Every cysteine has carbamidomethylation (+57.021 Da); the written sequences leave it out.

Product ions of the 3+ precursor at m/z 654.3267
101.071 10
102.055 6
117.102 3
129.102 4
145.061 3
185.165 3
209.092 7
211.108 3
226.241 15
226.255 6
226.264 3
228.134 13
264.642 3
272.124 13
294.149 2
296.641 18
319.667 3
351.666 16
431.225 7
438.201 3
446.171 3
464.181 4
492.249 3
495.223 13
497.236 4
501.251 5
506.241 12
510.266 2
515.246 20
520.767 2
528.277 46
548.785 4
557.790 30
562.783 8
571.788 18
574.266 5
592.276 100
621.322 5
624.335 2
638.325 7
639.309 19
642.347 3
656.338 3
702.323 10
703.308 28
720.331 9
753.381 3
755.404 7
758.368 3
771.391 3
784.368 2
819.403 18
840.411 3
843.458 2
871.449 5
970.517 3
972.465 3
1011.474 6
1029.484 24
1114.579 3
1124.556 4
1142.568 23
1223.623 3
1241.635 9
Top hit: (carb)-EVKLEESGGGLVQPGGSM(ox)K
Estimated confidence: favoured
Other contenders: none found
Fragment ions: 592.276: y6, 528.277: y6-CH4SO, 703.308: y7-NH3, 1029.484: b10, 1142.568: b11, 515.246: b10++, 296.641: y6++, 571.788: b11++, 819.403: y8, 351.666: y7-H2O++, 272.124: b2, 495.223: y5, 228.134: VQ internal, 506.241: b10-H2O++, 101.071: Q immonium, 702.323: y7-H2O, 1241.635: b12, 720.331: y7, 562.783: b11-H2O++, 755.404: y8-CH4SO, 431.225: y5-CH4SO, 102.055: E immonium, 1011.474: b10-H2O, 621.322: b12++, 574.266: y6-H2O, 1124.556: b11-H2O, 129.102: y1-H2O, 438.201: y4, 1114.579: a11, 753.381: b6-H2O, 771.391: b6, 145.061: a1, 656.338: y7-CH4SO, 642.347: b5, 972.465: b9, 840.411: b7-H2O, 1223.623: b12-H2O, 264.642: y6-CH4SO++, 446.171: PGGSM(ox) internal, 624.335: b5-H2O, 294.149: y2

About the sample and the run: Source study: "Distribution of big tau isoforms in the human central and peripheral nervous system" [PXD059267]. Sample source (organism): Homo sapiens. Proteins were cut into peptides with trypsin. Spectra from Orbitrap Exploris 480, fragmentation method HCD.